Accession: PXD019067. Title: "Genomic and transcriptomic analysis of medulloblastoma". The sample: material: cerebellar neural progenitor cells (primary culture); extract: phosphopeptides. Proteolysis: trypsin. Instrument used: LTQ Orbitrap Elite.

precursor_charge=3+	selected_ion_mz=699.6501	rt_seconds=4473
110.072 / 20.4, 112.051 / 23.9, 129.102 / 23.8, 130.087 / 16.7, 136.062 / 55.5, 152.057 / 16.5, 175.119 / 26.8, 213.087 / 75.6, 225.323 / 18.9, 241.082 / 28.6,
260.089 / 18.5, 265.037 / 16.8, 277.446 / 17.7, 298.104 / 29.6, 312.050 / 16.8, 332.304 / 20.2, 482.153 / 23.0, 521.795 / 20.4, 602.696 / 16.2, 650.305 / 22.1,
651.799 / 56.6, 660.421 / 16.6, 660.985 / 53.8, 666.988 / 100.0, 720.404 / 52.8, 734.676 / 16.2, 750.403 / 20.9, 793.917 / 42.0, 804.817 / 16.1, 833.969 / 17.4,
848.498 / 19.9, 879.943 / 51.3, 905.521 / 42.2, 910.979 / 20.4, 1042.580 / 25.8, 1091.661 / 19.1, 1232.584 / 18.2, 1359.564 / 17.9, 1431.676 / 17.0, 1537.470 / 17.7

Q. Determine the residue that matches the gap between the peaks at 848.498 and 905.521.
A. Delta = 57.023; match: glycine (G) (residue mass 57.021).

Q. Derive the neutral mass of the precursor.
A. With 1.00728 as the proton mass, (m/z − 1.00728) × 3 = 2095.928 Da.

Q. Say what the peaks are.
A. 175.119: y1 +R | 720.404: y6 | 848.498: y7 +K | 905.521: y8 +G | 1042.580: y9 +H | 521.795: y9^2+ | 750.403: y14^2+ | 793.917: y15^2+ +S | 879.943: y17^2+ +GD | 241.082: b2-H3PO4 | 298.104: b3-H3PO4 | 666.988: p-H3PO4^3+ | 260.089: int. GDS | 110.072: H immonium

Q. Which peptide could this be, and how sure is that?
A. (+42.01)-S(+79.97)EGDSVGDSVHGKPSVVYR (confidence 99%)